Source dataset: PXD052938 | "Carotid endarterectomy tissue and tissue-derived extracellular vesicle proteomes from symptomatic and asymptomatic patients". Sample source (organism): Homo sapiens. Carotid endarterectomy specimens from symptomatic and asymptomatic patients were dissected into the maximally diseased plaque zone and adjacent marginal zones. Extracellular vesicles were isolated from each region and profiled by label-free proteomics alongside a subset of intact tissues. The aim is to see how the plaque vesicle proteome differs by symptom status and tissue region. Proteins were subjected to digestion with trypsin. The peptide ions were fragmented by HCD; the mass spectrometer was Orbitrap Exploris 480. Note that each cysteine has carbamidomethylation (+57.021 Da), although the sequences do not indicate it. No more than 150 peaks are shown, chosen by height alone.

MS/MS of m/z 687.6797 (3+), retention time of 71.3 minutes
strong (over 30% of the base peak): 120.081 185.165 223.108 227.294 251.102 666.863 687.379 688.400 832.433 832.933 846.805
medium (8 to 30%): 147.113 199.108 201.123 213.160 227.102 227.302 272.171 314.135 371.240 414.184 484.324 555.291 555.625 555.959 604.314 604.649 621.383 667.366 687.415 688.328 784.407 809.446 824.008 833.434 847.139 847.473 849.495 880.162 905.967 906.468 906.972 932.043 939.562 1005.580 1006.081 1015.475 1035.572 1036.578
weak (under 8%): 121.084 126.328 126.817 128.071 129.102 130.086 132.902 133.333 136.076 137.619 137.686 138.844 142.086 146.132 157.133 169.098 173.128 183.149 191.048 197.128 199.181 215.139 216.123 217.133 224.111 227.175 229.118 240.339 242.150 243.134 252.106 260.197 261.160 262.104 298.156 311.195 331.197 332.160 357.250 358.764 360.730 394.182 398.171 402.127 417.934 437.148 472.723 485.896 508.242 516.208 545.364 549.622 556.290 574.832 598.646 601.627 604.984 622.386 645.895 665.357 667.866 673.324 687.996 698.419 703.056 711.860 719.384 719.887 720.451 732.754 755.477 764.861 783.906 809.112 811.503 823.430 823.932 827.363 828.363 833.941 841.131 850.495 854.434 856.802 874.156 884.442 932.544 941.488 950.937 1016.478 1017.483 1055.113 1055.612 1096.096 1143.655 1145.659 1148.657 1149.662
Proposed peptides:
- SYFPESW(+15.99)LWEVHLVPR (confidence 0.75)
Peak labels: y(2) at 272.171 | y(3) at 371.240 | y(4) at 484.324 | y(5) at 621.383 | y(5)^2 at 311.195 | y(6) at 720.451 | y(6)^2 at 360.730 | y(7) at 849.495 | y(8) at 1035.572 | y(9) at 1148.657 | y(9)^2 at 574.832 | y(11)^2 at 719.384 | y(12)^2 at 783.906 | y(13)^2 at 832.433 | y(13)^3 at 555.291 | y(14)^2 at 905.967 | y(14)^3 at 604.314 | b(2) at 251.102 | b(3) at 398.171 | y(10)-18^2 at 666.863 | y(13)-18^2 at 823.430 | a(2) at 223.108 | PES internal at 314.135 | PESW(+15.99) internal at 516.208 | imm. F at 120.081 | imm. Y at 136.076 | imm. F isotope at 121.084 | a(2) isotope at 224.111 | b(2) isotope at 252.106 | y(13)^3 isotope at 555.625 | y(13)^3 2nd isotope at 555.959 | y(13)^3 3rd isotope at 556.290 | y(14)^3 isotope at 604.649 | y(14)^3 2nd isotope at 604.984 | y(5) isotope at 622.386 | y(10)-18^2 isotope at 667.366 | y(10)-18^2 2nd isotope at 667.866 | y(11)^2 isotope at 719.887 | y(12)^2 isotope at 784.407 | y(13)-18^2 isotope at 823.932 | y(13)^2 isotope at 832.933 | y(13)^2 2nd isotope at 833.434 | y(13)^2 3rd isotope at 833.941 | y(7) isotope at 850.495 | y(14)^2 isotope at 906.468 | y(14)^2 2nd isotope at 906.972 | y(8) isotope at 1036.578 | y(9) isotope at 1149.662